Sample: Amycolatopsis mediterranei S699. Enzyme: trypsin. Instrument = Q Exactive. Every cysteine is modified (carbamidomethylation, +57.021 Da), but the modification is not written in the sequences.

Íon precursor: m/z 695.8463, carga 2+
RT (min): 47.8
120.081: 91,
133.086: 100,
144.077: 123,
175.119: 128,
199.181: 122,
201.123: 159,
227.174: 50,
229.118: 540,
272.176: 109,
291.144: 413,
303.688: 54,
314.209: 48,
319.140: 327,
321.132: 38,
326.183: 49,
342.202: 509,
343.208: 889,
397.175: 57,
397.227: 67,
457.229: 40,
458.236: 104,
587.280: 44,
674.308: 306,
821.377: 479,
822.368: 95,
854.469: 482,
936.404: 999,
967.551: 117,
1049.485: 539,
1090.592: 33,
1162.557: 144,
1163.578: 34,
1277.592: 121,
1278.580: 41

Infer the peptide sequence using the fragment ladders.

The precursor at m/z 695.8463, charge 2+, has a neutral mass of 1389.678 Da.

y series, reading in from the C-terminus, initial value water plus a proton (19.018):
y1 175.119: +156.101 = R
y3 343.208: +168.089 = a gap consistent with A + P
y4 458.236: +115.028 = D
y5 587.280: +129.044 = E
y6 674.308: +87.028 = S
y7 821.377: +147.069 = F
y8 936.404: +115.027 = D
y9 1049.485: +113.081 = L/I
y11 1277.592: +228.107 = a gap consistent with D + L/I, or E + V, or M + P
Going from the last y ion to the whole peptide (MH+): 113.09 = L/I

Beginning at a proton (1.007), read the b ions from the N-terminus:
b2 229.118: +228.111 = a gap consistent with D + L/I, or E + V, or M + P
b3 342.202: +113.084 = L/I

Between the cleavages of b 229.118 and y 1277.592, by the precursor mass: 115.02 = D

What the steps support is LDLLDFSED[168.089]R; they leave the rest open. I and L are not distinguished.

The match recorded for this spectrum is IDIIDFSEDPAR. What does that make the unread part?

PA accounts for the 168.089 gap (calc. 168.090).
Total: 1389.678 Da calculated, 1389.678 Da from the precursor.

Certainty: almost certain, 99%
Interpreted peaks: 120.08 (F immonium), 175.12 (y1), 199.18 (int(II-CO)), 201.12 (a2), 227.17 (int(II)), 229.12 (b2), 314.21 (a3), 326.18 (y3-NH3), 342.20 (b3), 343.21 (y3), 457.23 (int(DIID)), 458.24 (y4), 587.28 (y5), 674.31 (y6), 821.38 (y7), 936.40 (y8), 1049.49 (y9), 1277.59 (y11)